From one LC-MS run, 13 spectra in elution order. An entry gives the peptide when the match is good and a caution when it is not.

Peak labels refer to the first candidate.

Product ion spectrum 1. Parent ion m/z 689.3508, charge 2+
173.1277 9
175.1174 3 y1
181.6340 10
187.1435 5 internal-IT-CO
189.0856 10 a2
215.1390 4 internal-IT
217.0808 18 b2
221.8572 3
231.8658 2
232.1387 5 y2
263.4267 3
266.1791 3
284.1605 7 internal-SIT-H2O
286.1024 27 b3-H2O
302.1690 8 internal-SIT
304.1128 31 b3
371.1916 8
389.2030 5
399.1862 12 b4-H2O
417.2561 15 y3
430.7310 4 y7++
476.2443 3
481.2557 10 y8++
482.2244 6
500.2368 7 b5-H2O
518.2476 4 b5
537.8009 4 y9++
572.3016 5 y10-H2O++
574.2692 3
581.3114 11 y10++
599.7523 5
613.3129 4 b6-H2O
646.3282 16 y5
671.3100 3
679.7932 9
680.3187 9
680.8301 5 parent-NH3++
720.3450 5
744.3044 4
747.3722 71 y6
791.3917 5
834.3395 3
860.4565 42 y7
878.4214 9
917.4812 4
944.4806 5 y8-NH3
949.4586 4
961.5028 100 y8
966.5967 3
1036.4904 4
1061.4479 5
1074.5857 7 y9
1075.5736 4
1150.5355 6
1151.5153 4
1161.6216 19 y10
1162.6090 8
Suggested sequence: SESITITNDK(cam)GR [75%]

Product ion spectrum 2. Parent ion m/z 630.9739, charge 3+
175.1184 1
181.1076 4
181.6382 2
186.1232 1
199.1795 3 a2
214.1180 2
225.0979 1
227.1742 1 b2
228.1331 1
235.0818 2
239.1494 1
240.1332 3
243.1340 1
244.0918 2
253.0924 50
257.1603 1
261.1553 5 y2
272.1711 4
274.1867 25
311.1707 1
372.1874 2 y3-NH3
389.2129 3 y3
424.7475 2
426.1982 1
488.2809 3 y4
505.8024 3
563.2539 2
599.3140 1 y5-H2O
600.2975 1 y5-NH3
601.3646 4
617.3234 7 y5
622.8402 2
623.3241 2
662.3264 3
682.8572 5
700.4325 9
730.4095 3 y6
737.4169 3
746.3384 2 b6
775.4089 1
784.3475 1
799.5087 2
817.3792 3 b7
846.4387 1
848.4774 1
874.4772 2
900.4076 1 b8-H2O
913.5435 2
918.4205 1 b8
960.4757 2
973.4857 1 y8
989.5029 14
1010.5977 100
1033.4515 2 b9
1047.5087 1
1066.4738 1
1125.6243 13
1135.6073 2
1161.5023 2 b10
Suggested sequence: LIQM(ox)EDATDQIEVQKN [90%]
From protein: V-type proton ATPase subunit a, vacuolar isoform (VPH1, P32563) | Order taken from the database: Q3-D6, K15-N16

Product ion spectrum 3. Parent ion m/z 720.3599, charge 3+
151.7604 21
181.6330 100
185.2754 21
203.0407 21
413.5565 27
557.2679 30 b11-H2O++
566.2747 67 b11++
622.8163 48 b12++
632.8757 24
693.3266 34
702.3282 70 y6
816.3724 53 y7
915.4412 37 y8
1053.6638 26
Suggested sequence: GVNHLHGISSELVNPIDDDK [60%]

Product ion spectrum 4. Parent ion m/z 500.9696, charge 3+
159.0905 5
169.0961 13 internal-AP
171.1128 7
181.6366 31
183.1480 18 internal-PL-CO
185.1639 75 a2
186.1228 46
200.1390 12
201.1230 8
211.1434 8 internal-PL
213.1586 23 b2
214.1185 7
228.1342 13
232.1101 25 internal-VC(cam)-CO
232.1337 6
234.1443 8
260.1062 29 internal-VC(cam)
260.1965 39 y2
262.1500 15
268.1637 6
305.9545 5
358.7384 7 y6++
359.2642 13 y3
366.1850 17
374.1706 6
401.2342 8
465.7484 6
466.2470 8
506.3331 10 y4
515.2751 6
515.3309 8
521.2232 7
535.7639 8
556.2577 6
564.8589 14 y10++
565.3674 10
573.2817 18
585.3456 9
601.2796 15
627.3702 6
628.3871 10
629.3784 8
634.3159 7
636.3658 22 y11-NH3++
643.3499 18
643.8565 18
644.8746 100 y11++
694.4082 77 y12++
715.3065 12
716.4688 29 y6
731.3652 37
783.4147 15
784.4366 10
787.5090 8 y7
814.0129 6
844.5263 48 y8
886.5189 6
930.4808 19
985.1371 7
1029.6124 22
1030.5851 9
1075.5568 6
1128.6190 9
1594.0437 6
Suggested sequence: IVC(cam)VK(cam)GAPLFVLK [75%]

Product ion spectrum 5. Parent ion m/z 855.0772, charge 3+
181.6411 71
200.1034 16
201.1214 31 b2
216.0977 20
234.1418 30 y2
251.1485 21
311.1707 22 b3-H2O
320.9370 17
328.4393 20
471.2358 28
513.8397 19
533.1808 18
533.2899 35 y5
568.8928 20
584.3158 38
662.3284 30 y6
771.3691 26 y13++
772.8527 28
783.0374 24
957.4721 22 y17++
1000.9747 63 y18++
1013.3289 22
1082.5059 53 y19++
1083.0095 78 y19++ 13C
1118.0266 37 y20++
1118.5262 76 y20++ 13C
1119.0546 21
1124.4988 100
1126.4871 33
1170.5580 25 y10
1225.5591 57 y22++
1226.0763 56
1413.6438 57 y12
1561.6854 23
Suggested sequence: ISQAYSSGEVKN(deam)QFDFVEGEISK [75%]; ISQAYSSGEVKNQ(deam)FDFVEGEISK [20%]
From protein: Glutathione S-transferase 1 (GTT1, P40582)

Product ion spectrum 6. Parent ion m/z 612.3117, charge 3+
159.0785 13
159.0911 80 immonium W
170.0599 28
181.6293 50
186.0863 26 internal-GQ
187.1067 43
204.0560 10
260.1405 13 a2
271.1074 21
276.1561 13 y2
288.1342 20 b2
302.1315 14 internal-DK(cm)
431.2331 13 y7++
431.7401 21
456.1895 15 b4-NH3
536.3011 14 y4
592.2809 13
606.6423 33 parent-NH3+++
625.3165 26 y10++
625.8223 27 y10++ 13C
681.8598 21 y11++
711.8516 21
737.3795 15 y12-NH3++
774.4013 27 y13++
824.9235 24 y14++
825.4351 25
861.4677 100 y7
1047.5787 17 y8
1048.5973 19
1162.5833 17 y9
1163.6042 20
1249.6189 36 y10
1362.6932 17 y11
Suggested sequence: WTGQLSDK(cm)PDIFLEK [75%]

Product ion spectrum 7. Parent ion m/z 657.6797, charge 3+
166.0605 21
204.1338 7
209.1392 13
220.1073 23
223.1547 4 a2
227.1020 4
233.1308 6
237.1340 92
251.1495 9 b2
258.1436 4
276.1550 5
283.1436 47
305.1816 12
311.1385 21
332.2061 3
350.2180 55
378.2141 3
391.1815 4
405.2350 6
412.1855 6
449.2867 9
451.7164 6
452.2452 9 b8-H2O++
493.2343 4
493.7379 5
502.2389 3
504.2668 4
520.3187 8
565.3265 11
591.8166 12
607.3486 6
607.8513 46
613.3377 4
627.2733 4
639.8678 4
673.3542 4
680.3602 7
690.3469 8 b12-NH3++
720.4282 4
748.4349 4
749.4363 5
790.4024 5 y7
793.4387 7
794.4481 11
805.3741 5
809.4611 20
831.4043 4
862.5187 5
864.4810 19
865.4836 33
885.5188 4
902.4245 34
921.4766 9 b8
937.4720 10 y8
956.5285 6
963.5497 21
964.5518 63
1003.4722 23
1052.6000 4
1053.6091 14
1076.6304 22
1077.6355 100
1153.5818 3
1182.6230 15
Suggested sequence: LHSNILNEIFSQSQVNK [40%]

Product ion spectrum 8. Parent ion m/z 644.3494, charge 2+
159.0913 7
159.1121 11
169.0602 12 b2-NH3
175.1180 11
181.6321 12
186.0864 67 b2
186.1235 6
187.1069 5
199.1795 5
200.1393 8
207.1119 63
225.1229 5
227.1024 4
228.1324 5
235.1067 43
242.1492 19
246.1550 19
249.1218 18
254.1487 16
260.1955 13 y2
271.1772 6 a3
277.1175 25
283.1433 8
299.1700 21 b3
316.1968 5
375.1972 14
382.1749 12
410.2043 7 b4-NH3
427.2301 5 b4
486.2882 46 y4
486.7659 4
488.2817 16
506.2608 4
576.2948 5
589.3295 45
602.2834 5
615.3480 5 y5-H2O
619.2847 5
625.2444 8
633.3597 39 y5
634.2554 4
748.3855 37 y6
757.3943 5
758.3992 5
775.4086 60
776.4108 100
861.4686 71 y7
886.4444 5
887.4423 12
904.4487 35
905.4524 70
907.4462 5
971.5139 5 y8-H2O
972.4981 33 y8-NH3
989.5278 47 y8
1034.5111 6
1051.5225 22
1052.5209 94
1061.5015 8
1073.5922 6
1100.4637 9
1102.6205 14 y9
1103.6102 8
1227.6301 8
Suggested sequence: ANIQLDFPELK [99%]
From protein: Fatty acid synthase subunit alpha (FAS2, P19097) | Order taken from the database: A1-N2, P8-E9, L10-K11

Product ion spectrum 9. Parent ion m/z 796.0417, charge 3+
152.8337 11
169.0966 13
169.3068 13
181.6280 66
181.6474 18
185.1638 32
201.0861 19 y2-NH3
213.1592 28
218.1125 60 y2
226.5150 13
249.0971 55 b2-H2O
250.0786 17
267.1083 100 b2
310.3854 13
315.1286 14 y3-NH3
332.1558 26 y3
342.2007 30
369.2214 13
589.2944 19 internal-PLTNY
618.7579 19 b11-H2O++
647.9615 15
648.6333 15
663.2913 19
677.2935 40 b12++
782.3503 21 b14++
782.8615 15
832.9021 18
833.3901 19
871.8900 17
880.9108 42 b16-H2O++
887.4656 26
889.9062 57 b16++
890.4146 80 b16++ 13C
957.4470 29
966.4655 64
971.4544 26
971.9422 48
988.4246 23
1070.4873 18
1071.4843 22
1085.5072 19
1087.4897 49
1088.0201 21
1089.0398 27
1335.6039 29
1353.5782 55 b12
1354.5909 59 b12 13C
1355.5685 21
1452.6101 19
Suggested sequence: EHPFFTEGGHDVPLTNYLNAQ [90%]
From protein: Saccharopepsin (PEP4, P07267) | Order taken from the database: E1-H2, P3-V12, P13-L14, T15-N16, Y17-L18, A20-Q21

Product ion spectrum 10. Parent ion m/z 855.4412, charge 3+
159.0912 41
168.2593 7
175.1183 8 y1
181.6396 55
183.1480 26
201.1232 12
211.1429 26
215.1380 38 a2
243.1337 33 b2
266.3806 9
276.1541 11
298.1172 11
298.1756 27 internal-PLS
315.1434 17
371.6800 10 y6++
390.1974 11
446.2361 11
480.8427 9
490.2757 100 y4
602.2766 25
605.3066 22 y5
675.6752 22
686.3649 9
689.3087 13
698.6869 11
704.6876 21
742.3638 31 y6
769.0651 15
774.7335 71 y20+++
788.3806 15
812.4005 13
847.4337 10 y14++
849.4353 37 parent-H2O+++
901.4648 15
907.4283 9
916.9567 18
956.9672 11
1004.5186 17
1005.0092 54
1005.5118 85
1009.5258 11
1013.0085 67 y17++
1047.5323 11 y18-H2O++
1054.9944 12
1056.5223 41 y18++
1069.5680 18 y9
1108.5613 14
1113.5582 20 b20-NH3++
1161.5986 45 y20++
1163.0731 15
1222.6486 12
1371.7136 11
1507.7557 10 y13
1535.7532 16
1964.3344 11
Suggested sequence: IEPLSPSFK(cm)HSVDTILHDPAFR [40%]

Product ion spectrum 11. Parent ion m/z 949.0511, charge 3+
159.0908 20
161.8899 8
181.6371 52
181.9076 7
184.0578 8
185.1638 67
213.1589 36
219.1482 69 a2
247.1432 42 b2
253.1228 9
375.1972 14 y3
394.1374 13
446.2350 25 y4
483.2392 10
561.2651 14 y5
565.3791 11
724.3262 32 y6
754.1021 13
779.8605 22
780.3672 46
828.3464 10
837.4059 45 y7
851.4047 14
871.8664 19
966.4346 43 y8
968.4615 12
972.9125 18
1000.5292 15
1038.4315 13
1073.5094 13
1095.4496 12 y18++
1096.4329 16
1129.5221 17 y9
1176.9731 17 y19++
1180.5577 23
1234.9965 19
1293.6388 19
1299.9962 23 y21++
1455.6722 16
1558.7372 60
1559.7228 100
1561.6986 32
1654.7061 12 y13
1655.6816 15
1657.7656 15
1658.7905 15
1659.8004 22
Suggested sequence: VFMDYDMMASPNYEYEIYDANNK + a sodium ion in place of a proton (+21.982 Da) (site open) [90%]
From protein: Aminopeptidase Y (APE3, P37302)

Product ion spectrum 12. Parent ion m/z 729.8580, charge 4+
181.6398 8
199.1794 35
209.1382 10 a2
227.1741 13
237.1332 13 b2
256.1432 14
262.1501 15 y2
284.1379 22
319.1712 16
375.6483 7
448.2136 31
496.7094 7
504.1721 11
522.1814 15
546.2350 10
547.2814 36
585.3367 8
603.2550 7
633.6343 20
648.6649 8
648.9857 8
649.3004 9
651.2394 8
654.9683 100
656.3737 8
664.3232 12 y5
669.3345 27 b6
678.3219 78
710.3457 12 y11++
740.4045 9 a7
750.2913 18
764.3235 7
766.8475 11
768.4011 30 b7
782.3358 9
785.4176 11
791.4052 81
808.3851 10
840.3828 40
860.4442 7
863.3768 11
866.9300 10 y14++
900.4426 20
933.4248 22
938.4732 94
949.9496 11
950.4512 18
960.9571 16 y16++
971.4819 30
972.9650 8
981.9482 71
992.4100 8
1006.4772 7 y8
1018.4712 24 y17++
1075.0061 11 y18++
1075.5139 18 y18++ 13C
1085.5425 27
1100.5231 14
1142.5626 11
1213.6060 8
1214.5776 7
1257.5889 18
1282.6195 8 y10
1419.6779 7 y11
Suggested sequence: HVVFGEVLDGMDVVHYIENVK(cm)TDSR [40%]

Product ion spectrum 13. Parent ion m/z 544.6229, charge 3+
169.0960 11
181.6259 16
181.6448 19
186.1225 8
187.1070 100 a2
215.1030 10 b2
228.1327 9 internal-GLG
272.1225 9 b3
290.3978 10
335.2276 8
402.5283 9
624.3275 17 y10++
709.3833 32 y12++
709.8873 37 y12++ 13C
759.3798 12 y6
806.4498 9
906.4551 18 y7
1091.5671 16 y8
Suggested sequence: DVGLGVK(cam)FFNGFFK [40%]

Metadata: Species: Saccharomyces cerevisiae. Experimental condition: strain: BY4741; material: isolated vacuoles; genotype: vps35 deletion; time: stationary phase. The protein sample was treated with trypsin for digestion. Acquisition: HCD on Orbitrap Eclipse.